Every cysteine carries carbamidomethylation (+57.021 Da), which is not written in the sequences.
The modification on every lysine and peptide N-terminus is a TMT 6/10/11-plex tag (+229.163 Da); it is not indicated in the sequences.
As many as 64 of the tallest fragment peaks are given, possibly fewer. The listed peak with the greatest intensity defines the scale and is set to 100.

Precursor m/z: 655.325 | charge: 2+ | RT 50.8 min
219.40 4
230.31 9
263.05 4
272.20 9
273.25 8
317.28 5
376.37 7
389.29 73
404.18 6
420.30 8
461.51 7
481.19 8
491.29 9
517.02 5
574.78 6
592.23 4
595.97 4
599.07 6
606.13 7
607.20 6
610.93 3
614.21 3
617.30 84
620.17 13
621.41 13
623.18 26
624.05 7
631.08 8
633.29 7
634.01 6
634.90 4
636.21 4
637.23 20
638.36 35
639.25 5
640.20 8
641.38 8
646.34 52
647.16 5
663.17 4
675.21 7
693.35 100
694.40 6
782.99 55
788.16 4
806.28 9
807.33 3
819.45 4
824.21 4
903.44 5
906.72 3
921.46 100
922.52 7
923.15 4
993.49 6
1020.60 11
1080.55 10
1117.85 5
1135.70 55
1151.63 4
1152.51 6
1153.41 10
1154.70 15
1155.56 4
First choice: SSSSDLDVDR
Match confidence: very strong
Modified residues: only the fixed ones | Calculated mass: 1308.6360 Da | Explained intensity: 59% | Source protein: Uncharacterized protein (PAPYR_4226, A0ABQ8UKU3) | Protein's organism: Paratrimastix pyriformis | Precursor neutral mass: 1308.635 Da | Order not fixed by the main ion series: S4-D5
What each peak is: 389.29 y3 | 617.30 y5 | 819.45 y7 | 993.49 y9 | 317.28 b1 | 404.18 b2 | 491.29 b3 | 693.35 b5 | 806.28 b6 | 921.46 b7 | 1020.60 b8 | 1135.70 b9 | 272.20 y2-H2O | 675.21 b5-H2O | 903.44 b7-H2O | 376.37 a2 | 646.34 precursor-H2O^2+ | 694.40 b5 isotope | 807.33 b6 isotope | 922.52 b7 isotope

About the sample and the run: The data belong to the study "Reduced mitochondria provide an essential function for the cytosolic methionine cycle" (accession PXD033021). The analysed material came from Paratrimastix pyriformis. Digestion enzyme: trypsin. These are CID spectra acquired on Orbitrap Fusion. Low-resolution MS/MS; allow 0.5 m/z on fragment masses.